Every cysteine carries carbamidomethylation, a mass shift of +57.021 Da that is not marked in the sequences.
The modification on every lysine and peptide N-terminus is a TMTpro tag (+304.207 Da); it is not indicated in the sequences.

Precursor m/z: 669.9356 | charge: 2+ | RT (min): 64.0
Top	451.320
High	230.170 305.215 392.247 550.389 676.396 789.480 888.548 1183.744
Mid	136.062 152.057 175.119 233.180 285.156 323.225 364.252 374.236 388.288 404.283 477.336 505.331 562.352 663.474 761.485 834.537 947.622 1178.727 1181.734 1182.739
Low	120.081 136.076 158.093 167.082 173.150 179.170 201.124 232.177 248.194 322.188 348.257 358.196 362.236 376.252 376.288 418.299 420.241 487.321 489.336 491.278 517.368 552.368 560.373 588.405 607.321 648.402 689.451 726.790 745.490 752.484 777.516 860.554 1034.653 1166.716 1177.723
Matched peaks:
| m/z | ion |
|---|---|
| 451.320 | y1 +K |
| 550.389 | y2 +V |
| 663.474 | y3 +L |
| 777.516 | y4 +N |
| 834.537 | y5 +G |
| 947.622 | y6 +I |
| 392.247 | b1 +S |
| 505.331 | b2 +I |
| 562.352 | b3 +G |
| 676.396 | b4 +N |
| 789.480 | b5 +L |
| 888.548 | b6 +V |
| 487.321 | b2-H2O |
| 364.252 | a1 |
| 477.336 | a2 |
| 648.402 | a4 |
| 761.485 | a5 |
| 860.554 | a6 |
| 285.156 | IGN internal |
| 305.215 | cleaved tag |
Interpretation: SIGNLVK [0.99]
Modified residues: only the fixed ones; Formula: C48[13C]14H109N11[15N]4O16; Monoisotopic mass: 1337.8528 Da; Precursor mass error: +2.9 ppm; Matched intensity: 55%; Organism: Mus musculus; Observed mass: 1337.857 Da

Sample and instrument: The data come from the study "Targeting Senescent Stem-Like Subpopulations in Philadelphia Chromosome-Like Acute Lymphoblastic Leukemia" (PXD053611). This one is from Mus musculus. Cells were lysed, digested, desalted and labelled with TMT16, then pooled. The pool was separated by high-pH HPLC into 40 fractions concatenated to 20. Phosphopeptides were enriched with TiO2 and analysed on a Q Exactive HF. Recorded for this sample: run type: fraction series; material: leukemia cells from xenograft; health: CRLF2-rearranged Ph-like B-cell acute lymphoblastic leukemia; treatment: ruxolitinib in vivo; extract: TiO2 phosphopeptide enrichment; mixed channels: ruxolitinib 0, 3, 7, 28, 56 days in two xenograft models; fraction: 4. Proteins were subjected to digestion with trypsin. Data were collected with HCD fragmentation on Q Exactive HF.